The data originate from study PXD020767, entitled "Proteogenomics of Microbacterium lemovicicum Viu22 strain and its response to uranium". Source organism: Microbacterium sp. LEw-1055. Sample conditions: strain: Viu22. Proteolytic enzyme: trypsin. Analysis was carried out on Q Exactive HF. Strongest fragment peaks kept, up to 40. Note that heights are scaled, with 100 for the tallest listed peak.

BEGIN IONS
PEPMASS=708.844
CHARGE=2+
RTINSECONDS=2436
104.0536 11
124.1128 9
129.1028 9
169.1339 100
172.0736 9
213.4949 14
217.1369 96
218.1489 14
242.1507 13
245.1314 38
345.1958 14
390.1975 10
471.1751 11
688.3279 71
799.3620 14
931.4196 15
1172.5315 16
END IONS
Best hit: IMAGLDQPSNGDAK (0.90)
Mods: none; Intensity explained: 66%; Cleavages seen: 5 of 13; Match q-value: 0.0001; Neutral mass: 1415.673 Da
Fragment assignments: 217.1369 a2+; 688.3279 y7+; 245.1314 b2+; 1172.5315 y12+; 931.4196 y9+; 799.3620 y8-NH3+; 218.1489 y2+; 242.1507 internal-AGL; 104.0536 imm. M; 390.1975 y4+; 129.1028 y1-H2O+